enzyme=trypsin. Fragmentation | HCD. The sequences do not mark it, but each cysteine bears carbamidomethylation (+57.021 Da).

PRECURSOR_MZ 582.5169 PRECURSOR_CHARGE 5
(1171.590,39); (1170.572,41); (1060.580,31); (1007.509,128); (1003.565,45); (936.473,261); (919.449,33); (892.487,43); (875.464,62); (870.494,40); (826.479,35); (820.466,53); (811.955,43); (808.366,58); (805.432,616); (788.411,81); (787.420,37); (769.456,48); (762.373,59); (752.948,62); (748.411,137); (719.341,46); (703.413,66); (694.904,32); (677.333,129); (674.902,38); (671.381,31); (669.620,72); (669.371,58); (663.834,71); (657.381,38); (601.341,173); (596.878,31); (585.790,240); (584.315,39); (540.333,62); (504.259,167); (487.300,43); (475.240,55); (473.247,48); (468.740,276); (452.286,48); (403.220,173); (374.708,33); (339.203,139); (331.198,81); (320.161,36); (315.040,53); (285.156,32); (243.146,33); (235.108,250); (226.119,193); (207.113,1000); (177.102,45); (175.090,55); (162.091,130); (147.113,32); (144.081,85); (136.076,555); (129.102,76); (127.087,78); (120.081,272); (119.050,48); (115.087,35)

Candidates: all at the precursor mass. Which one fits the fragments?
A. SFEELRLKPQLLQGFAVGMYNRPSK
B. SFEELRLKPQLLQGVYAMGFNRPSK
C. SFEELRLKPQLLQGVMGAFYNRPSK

B - SFEELRLKPQLLQGVYAMGFNRPSK.

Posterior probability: 99%
Marked peaks: a2 at 207.113 | y7 at 805.432 | Y immonium at 136.076 | y8 2+ at 468.740 | F immonium at 120.081 | y8 at 936.473 | b2 at 235.108 | y10 2+ at 585.790 | internal-PQ at 226.119 | y5 at 601.341 | y7 2+ at 403.220 | y9 2+ at 504.259 | internal-PQL at 339.203 | y6 at 748.411 | y9 at 1007.509 | y7-NH3 at 788.411 | y3 at 331.198 | y1-H2O at 129.102 | y12 2+ at 663.834 | b7 at 875.464 | b6 at 762.373 | internal-GFNR at 475.240 | b14 2+ at 820.466 | internal-PQLL at 452.286 | b8 at 1003.565 | y4 at 487.300 | b14-NH3 2+ at 811.955 | y10 at 1170.572 | y5-NH3 at 584.315 | y7-H2O at 787.420 | internal-GVY at 320.161 | y8-NH3 at 919.449 | y6 2+ at 374.708 | internal-QGV at 285.156 | y1 at 147.113 | b11 2+ at 671.381